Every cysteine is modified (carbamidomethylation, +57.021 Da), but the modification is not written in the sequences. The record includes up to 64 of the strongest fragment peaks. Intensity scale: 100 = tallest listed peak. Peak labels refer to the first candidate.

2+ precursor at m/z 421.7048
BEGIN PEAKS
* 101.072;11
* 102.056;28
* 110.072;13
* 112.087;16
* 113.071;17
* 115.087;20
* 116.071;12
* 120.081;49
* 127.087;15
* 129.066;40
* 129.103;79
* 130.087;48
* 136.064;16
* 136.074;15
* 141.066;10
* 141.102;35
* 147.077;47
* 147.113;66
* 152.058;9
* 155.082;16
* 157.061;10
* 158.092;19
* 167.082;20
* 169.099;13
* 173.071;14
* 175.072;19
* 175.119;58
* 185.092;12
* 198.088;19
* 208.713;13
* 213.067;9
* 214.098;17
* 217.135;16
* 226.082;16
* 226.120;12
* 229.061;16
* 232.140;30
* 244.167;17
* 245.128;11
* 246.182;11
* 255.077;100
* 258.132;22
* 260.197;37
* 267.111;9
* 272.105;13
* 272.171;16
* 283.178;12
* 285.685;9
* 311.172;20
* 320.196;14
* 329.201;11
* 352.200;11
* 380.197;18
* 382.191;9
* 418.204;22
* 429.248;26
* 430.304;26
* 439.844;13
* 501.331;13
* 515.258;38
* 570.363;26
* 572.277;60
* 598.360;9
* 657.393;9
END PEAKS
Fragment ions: {"147.113": "y1", "260.197": "y2", "430.304": "y4", "175.072": "b2", "129.103": "y1-H2O", "130.087": "y1-NH3", "570.363": "y6-H3PO4", "285.685": "y6-H3PO4++", "657.393": "y7-H3PO4", "329.201": "y7-H3PO4++", "157.061": "b2-H2O", "147.077": "a2"}
Top candidate: SSS[+79.9663]AGLLK (confidence 98%)
Modifications: phosphorylation on S3; Formula: C32H60N9O15P; Calculated mass: 841.3946 Da; Precursor mass error: +0.5 ppm; Protein match: Uncharacterized protein (NCU09370, V5IQW5); Protein positions: 121-128; Species: Neurospora crassa; Observed mass: 841.395 Da; Stretches of unproven order: S3-A4, G5-L6

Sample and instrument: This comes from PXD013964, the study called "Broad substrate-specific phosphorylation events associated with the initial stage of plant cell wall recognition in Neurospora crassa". The sample originates from Neurospora crassa. Digest: trypsin. Note that the instrument was Q Exactive.